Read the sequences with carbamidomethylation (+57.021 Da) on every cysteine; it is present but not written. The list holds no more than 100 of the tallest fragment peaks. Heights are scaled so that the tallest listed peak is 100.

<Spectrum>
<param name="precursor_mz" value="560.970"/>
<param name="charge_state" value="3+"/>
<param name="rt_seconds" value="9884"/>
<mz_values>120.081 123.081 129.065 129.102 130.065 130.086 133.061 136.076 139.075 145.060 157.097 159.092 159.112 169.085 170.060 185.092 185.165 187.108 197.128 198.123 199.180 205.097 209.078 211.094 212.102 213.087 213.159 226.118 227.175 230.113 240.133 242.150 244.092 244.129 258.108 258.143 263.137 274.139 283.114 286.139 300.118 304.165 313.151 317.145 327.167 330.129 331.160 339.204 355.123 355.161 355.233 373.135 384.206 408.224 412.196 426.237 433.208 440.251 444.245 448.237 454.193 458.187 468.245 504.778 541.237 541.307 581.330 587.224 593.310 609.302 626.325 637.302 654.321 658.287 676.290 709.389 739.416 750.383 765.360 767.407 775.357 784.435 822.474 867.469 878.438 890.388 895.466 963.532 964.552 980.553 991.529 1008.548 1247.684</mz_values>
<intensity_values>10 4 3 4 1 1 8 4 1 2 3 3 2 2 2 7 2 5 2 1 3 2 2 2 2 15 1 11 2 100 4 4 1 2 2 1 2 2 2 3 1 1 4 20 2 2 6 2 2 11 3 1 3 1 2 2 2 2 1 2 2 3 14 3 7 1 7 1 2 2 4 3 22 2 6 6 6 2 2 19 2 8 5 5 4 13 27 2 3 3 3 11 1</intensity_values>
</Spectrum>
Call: WPQELLQLLGSVSPN
How sure: 0.99
Other candidates: none
PTMs: none
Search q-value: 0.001
Protein match: Neurochondrin (Ncdn, Q9Z0E0)
Order not fixed by the main ion series: W1-Q3, L9-V12
Assignments: 230.113 (y2), 895.466 (b7), 654.321 (b5), 317.145 (y3), 767.407 (b6), 213.087 (y2-NH3), 468.245 (int. PQEL), 226.118 (int. PQ), 1008.548 (b8), 355.161 (int. PQE), 133.061 (y1), 541.237 (b4), 581.330 (int. PQELL), 185.092 (int. SP), 739.416 (a6), 331.160 (int. GSVS), 709.389 (int. PQELLQ), 187.108 (int. SV), 867.469 (a7), 242.150 (int. LQ), 626.325 (a5), 878.438 (b7-NH3), 240.133 (int. LGS-H2O), 159.092 (immonium W), 199.180 (int. LL-CO), 157.097 (int. SP-CO), 980.553 (a8), 384.206 (a3), 637.302 (b5-NH3), 355.233 (int. LLQ), 991.529 (b8-NH3), 412.196 (b3), 244.129 (int. GSV), 159.112 (int. SV-CO), 750.383 (b6-NH3), 274.139 (int. SVS), 227.175 (int. LL), 258.108 (int. QE), 212.102 (y2-H2O), 145.060 (int. GS), 198.123 (int. PQ-CO), 300.118 (y3-NH3), 1247.684 (b11-H2O), 258.143 (int. LGS)

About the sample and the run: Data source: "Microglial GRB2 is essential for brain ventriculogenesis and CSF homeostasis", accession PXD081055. Sample from Mus musculus. Whole brain lysed in RIPA, reduced, alkylated, chloroform/methanol precipitated, LysC/trypsin digested, C18 desalted; nanoLC (nanoACQUITY C18, 180 min gradient) on Q Exactive Plus, data-dependent top-20 HCD, label-free quantification. Sample details: material: whole brain; genotype: microglia-specific Grb2 knockout (Cx3cr1-Cre Grb2 fl/fl); health: hydrocephalus. Digestion of the proteins employed trypsin. The mass spectrometer used was Q Exactive Plus, with HCD as the fragmentation method.